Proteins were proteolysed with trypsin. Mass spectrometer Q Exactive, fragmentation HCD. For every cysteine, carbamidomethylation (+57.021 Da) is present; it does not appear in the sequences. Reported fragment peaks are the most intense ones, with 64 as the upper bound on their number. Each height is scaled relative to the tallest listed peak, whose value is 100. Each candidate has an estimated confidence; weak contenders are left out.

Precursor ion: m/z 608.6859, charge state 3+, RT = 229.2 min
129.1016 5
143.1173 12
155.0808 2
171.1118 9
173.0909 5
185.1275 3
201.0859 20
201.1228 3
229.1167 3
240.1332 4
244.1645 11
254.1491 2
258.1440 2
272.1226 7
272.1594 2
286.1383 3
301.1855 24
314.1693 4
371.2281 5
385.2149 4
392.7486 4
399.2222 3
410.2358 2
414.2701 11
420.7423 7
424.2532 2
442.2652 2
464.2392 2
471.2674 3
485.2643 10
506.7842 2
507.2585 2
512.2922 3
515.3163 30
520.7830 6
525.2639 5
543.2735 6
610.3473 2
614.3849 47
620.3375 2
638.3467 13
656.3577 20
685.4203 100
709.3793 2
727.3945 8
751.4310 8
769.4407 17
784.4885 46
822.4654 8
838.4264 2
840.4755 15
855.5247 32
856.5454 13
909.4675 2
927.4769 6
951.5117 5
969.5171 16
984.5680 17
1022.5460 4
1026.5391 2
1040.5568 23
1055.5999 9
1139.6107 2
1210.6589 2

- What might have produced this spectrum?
  EKGIDILAEAVAVTLGPK
How sure: 0.99
Competing matches: none

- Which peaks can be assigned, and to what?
  244.1645 y2 +PK; 301.1855 y3 +G; 414.2701 y4 +L; 515.3163 y5 +T; 614.3849 y6 +V; 685.4203 y7 +A; 784.4885 y8 +V; 392.7486 y8(2+); 855.5247 y9 +A; 984.5680 y10 +E; 1055.5999 y11 +A; 258.1440 b2 +EK; 543.2735 b5 +GID; 656.3577 b6 +I; 769.4407 b7 +L; 840.4755 b8 +A; 420.7423 b8(2+); 969.5171 b9 +E; 485.2643 b9(2+); 1040.5568 b10 +A; 520.7830 b10(2+); 1210.6589 b12 +VA; 129.1016 y1-H2O; 240.1332 b2-H2O; 410.2358 b4-H2O; 525.2639 b5-H2O; 638.3467 b6-H2O; 751.4310 b7-H2O; 822.4654 b8-H2O; 951.5117 b9-H2O; 1022.5460 b10-H2O; 143.1173 internal-GI-CO; 155.0808 internal-GP; 171.1118 internal-GI; 173.0909 internal-AE-CO; 185.1275 internal-LA; 201.0859 internal-AE; 201.1228 internal-VT; 229.1167 internal-ID; 254.1491 internal-AVT-H2O; 272.1226 internal-AEA; 272.1594 internal-AVT; 286.1383 internal-GID; 314.1693 internal-LAE; 371.2281 internal-VAVT; 399.2222 internal-GIDI

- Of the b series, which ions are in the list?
  b2, b5, b6, b7, b8, b9, b10 and b12.

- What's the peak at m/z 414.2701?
  At m/z 414.2701 the ion is y4, which denotes the last 4 residues (LGPK), charge 1+.